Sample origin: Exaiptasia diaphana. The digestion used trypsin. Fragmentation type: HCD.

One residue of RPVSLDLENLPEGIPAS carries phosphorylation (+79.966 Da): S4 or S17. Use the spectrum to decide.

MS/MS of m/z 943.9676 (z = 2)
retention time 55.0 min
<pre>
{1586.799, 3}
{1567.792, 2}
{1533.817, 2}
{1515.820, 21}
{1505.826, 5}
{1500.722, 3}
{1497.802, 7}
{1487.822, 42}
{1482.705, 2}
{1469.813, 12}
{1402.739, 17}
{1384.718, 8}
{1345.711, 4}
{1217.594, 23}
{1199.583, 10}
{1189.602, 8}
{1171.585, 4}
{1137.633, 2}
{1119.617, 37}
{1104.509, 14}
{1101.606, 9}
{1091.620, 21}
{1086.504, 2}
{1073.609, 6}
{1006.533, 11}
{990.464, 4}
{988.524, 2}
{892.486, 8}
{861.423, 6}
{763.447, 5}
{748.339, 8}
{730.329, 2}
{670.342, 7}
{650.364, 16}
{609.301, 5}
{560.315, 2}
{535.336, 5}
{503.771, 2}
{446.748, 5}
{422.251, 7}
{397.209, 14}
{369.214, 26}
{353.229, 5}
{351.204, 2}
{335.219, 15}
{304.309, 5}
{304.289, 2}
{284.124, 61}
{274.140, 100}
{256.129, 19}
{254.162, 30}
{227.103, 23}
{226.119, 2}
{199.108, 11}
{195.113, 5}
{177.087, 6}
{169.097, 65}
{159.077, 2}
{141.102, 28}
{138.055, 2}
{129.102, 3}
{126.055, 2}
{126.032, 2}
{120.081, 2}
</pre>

For y3 at 274.140, b9 at 1104.509 and b10 at 1217.594, S4 gives a match and placement on S17 gives none. S4 is the modified position, so the peptide reads RPVS(+79.97)LDLENLPEGIPAS.

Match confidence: 99%
Peak annotations: int PA-CO = 141.102 | y2-H2O = 159.077 | int PA = 169.097 | y2 = 177.087 | int PE-CO = 199.108 | int PE = 227.103 | b2 = 254.162 | y3-H2O = 256.129 | y3 = 274.140 | int PEG = 284.124 | b3-H2O = 335.219 | b3 = 353.229 | y4-H2O = 369.214 | int LPEG = 397.209 | b4-H3PO4 = 422.251 | b8-H3PO4^2+ = 446.748 | b9-H3PO4^2+ = 503.771 | b5-H3PO4 = 535.336 | b10-H3PO4^2+ = 560.315 | b10^2+ = 609.301 | b6-H3PO4 = 650.364 | y7 = 670.342 | b6-H2O = 730.329 | b6 = 748.339 | b7-H3PO4 = 763.447 | b7 = 861.423 | b8-H3PO4 = 892.486 | b8 = 990.464 | b9-H3PO4 = 1006.533 | b9-H2O = 1086.504 | b9 = 1104.509 | b10-H3PO4 = 1119.617 | a10 = 1189.602 | b10-H2O = 1199.583 | b10 = 1217.594 | b12-H3PO4 = 1345.711 | b13-H3PO4 = 1402.739 | b13-H2O = 1482.705 | b13 = 1500.722 | b14-H3PO4 = 1515.820